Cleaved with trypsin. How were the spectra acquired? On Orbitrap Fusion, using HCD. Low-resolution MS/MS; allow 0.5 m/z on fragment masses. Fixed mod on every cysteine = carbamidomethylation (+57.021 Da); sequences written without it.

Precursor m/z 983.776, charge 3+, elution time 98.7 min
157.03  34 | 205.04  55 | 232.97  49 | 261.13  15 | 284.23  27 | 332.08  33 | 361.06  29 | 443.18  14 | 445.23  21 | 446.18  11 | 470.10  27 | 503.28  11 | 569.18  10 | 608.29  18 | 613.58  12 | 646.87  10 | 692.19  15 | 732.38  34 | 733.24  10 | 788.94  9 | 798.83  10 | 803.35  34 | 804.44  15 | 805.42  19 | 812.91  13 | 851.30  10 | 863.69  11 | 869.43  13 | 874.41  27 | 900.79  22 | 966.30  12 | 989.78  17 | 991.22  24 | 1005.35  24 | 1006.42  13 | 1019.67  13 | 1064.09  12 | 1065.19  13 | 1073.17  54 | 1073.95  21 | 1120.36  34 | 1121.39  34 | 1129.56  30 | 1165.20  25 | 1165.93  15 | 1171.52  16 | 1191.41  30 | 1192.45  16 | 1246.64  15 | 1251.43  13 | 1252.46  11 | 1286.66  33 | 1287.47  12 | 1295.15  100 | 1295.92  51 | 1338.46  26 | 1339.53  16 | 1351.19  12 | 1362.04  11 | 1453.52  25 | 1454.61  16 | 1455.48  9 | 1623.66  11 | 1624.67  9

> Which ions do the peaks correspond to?
y4 470.10 | y5 569.18 | y6 732.38 | y7 803.35 | y8 874.41 | y9 1005.35 | y9++ 503.28 | y10 1120.36 | y11 1191.41 | y12 1338.46 | y13 1453.52 | y15 1623.66 | y18++ 991.22 | y19++ 1073.17 | y20++ 1129.56 | y21++ 1165.20 | y22++ 1246.64 | y23++ 1295.15 | y23+++ 863.69 | b2 232.97 | b3 361.06 | b6 692.19 | b7 805.42 | a2 205.04 | y6 M+1 733.24 | y7 M+1 804.44 | y9 M+1 1006.42 | y11 M+1 1192.45 | y12 M+1 1339.53 | y13 M+1 1454.61 | y15 M+1 1624.67

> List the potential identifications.
TMQPYAIYNEDGLDFADMAAYVADHK (prob. 99%)

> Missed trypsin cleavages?
Missed sites: 0.

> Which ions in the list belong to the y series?
y4, y5, y6, y7, y8, y9, y10, y11, y12, y13, y15, y18, y19, y20, y21, y22 and y23.

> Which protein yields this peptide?
Glutamate dehydrogenase (gluD, D6GU59), residues 249 to 274.

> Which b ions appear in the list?
b2, b3, b6 and b7.